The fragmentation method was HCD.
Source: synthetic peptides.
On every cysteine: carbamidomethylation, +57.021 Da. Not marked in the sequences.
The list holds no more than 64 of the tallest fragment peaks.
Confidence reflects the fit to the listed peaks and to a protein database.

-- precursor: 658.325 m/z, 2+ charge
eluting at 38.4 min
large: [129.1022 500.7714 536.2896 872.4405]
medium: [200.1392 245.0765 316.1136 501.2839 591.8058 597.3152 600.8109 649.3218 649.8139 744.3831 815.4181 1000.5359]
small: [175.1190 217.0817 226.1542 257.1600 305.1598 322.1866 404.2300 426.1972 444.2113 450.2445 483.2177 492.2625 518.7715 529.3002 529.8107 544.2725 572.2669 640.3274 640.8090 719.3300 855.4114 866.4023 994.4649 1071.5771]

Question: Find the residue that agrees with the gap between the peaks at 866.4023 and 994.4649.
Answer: With a residue mass of 128.0586, glutamine (Q) matches the gap of 128.0626.

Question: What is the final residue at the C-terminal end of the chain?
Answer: Residue: arginine (R).

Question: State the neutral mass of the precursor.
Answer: That works out to 1314.635 Da: (m/z − 1.00728) × 2.

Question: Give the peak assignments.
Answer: y1 = 175.1190 | int. AK = 200.1392 | a2 = 217.0817 | b2 = 245.0765 | int. AKG = 257.1600 | y2-NH3 = 305.1598 | b3 = 316.1136 | y2 = 322.1866 | int. KGAF = 404.2300 | b4-H2O = 426.1972 | b4 = 444.2113 | y3 = 450.2445 | b5-H2O = 483.2177 | y8-NH3++ = 492.2625 | y8++ = 500.7714 | y9++ = 536.2896 | a6 = 544.2725 | b6 = 572.2669 | y10-H2O++ = 591.8058 | y4 = 597.3152 | y10++ = 600.8109 | precursor-H2O++ = 649.3218 | precursor-NH3++ = 649.8139 | b7 = 719.3300 | y5 = 744.3831 | y6 = 815.4181 | y7-NH3 = 855.4114 | b8 = 866.4023 | y7 = 872.4405 | b9 = 994.4649 | y8 = 1000.5359 | y9 = 1071.5771

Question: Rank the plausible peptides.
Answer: DEAKGAFFQFR (prob. 99%)

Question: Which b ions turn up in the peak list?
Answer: b2, b3, b4, b6, b7, b8 and b9.

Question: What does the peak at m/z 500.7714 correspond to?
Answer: m/z 500.7714 is identified as y8++, representing the last 8 residues (KGAFFQFR), charge 2+.

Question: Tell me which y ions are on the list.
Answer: y1, y2, y3, y4, y5, y6, y7, y8, y9 and y10.